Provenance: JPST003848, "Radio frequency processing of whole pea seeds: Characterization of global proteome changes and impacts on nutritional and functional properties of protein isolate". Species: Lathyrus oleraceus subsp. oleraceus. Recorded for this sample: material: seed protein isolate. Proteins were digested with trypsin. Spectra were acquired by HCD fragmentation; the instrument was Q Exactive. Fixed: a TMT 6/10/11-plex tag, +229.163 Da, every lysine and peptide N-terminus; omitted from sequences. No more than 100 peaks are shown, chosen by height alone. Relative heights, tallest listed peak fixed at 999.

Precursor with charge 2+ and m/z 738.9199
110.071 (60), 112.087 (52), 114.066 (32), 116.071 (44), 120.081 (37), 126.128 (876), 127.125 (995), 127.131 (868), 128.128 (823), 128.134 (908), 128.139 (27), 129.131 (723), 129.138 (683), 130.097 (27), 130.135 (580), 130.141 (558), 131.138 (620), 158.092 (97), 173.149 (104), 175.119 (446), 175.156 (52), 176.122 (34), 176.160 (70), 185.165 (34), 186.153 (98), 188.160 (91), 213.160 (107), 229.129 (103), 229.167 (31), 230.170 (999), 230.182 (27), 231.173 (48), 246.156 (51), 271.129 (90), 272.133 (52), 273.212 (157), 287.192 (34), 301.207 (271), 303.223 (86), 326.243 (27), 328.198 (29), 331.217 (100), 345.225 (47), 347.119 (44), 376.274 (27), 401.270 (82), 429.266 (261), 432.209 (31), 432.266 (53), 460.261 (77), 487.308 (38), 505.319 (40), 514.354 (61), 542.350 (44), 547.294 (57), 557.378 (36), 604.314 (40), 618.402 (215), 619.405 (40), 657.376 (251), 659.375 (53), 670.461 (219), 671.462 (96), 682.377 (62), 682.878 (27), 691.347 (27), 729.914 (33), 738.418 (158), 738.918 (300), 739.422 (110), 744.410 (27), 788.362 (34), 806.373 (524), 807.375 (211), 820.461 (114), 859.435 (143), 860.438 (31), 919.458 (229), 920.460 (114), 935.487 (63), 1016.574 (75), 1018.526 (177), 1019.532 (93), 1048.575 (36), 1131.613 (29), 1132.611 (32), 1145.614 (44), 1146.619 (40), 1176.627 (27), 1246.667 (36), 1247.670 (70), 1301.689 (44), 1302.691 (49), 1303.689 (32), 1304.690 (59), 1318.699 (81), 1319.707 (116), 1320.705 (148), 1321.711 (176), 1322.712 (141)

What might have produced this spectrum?
AQLDSDKEL
Confidence in the match: high, 90%

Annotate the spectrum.
whole tag = 230.170; reporter ion = 127.125; reporter ion = 128.134; reporter ion = 126.128; reporter ion = 127.131; reporter ion = 128.128; reporter ion = 129.131; reporter ion = 129.138; reporter ion = 131.138; reporter ion = 130.135; reporter ion = 130.141; prec++ = 738.918; b1 = 301.207; b2 = 429.266; b4 = 657.376; y3 = 618.402; a1 = 273.212; b6 = 859.435; y5 = 820.461; prec++ isotope = 739.422; a2 = 401.270; y6 = 935.487; a3 = 514.354; whole tag isotope = 231.173; b3 = 542.350; y3 isotope = 619.405; y7 = 1048.575; prec-H2O++ = 729.914; b6 isotope = 860.438; b5 = 744.410; reporter ion = 128.139; y8 = 1176.627
Probable co-eluting peptide: TESGSDIVIVAR (2+), giving y1 = 175.119; y2 = 246.156; y3 = 345.225; b2 = 460.261; b3 = 547.294; y5 = 557.378; b4 = 604.314; y6 = 670.461; b5 = 691.347; b6 = 806.373; b7 = 919.458; y10 = 1016.574; b8 = 1018.526; b9 = 1131.613; y11 = 1145.614